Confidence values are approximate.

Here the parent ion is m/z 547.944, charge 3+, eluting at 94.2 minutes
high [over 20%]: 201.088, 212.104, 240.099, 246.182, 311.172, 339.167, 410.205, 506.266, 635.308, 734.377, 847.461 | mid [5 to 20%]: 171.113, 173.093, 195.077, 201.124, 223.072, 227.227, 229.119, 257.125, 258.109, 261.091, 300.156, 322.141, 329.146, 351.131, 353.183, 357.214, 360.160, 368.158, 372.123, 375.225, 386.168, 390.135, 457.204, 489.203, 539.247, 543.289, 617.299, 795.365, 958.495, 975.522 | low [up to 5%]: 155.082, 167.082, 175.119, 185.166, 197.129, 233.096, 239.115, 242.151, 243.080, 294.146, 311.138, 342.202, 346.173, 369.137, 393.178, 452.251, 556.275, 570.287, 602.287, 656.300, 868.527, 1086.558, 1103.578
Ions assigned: 240.099 (b2), 734.377 (y6), 339.167 (b3), 635.308 (y5), 847.461 (y7), 246.182 (y2), 506.266 (y4), 212.104 (a2), 410.205 (b4), 311.172 (a3), 201.088 (int AE), 229.119 (int VE), 173.093 (int AE-28), 329.146 (int AEQ), 368.158 (int EQQ-18), 261.091 (int EM), 617.299 (y5-18), 257.125 (int QQ), 390.135 (int EME), 489.203 (int VEME), 539.247 (b5), 975.522 (y8), 543.289 (y9-18^2), 375.225 (y3), 357.214 (y3-18), 171.113 (int VA), 258.109 (int EQ), 300.156 (int VAE), 958.495 (y8-17), 360.160 (int VEM), 457.204 (int AEQQ), 223.072 (b2-17), 386.168 (int EQQ), 795.365 (b7), 372.123 (int EME-18), 322.141 (b3-17), 201.124 (int VE-28), 243.080 (int EM-18), 1086.558 (y9-17), 393.178 (b4-17), 242.151 (int QL), 233.096 (int EM-28), 342.202 (int LVE), 311.138 (int AEQ-18), 1103.578 (y9)
Interpretation: (pyro)-QQVAEQQLVEMEVK
How sure: 0.99
Next best: none
Chemical formula: C70H116N18O25S
Protein: Myosin-9 isoform X1 (myh9b, A0AC58J082)
Position in protein: 864-877

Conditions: Species: Danio rerio. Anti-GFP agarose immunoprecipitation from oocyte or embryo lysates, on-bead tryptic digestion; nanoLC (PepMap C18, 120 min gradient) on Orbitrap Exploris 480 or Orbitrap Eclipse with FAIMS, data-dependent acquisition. The peptides come from proteins digested with trypsin. Dissociation method: HCD.